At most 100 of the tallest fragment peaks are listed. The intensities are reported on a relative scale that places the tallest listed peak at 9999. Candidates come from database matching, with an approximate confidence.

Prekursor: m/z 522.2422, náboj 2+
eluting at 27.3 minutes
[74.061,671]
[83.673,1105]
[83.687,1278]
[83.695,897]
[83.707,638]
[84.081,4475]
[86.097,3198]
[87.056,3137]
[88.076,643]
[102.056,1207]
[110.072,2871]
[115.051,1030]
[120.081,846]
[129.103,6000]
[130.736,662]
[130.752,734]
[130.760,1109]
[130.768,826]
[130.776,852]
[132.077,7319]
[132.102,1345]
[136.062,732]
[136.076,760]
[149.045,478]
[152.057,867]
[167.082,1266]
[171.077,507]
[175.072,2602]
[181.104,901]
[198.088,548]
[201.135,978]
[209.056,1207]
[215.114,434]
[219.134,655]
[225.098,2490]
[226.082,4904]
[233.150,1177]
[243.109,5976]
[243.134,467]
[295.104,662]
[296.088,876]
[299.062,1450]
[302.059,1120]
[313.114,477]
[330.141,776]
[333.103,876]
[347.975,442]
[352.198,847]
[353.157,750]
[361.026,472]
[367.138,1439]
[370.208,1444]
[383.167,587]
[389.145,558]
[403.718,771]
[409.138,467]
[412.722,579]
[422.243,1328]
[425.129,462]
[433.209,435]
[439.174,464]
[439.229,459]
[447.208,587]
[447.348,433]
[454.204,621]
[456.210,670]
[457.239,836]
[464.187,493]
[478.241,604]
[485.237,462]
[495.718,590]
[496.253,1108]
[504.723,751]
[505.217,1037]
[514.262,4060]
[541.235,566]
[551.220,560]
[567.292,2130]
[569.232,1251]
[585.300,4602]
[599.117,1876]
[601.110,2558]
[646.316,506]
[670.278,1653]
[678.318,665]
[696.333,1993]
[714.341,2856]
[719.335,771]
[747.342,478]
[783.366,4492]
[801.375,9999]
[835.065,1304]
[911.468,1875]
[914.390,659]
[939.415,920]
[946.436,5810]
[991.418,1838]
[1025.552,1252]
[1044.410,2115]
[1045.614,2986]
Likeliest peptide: NQSEAGSHTI
Est. probability: 50%
Alternative assignments: NQSEAGSHTL [50%]
Leucine and isoleucine cannot be told apart here.
Measured neutral mass: 1042.470 Da
Assigned peaks, assuming the first: 132.102 (y1), 233.150 (y2), 370.208 (y3), 457.239 (y4), 514.262 (y5), 585.300 (y6), 714.341 (y7), 801.375 (y8), 243.109 (b2), 330.141 (b3), 352.198 (y3-H2O), 439.229 (y4-H2O), 496.253 (y5-H2O), 567.292 (y6-H2O), 696.333 (y7-H2O), 783.366 (y8-H2O), 456.210 (y9-H2O++), 225.098 (b2-H2O), 226.082 (b2-NH3), 313.114 (b3-NH3), 569.232 (b6-H2O), 87.056 (a1), 215.114 (a2), 353.157 (int AGSH), 383.167 (int GSHT), 74.061 (imm T), 86.097 (imm L/I), 102.056 (imm E), 110.072 (imm H)

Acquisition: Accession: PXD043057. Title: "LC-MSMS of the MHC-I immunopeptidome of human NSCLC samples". Organism(s): Homo sapiens. Sample details: material: lung tumor tissue; clinical group: non-small cell lung carcinoma; extract: MHC class I immunoprecipitation (W6/32), eluted peptides. No protease step here; the peptides were measured undigested. Acquisition instrument: orbitrap.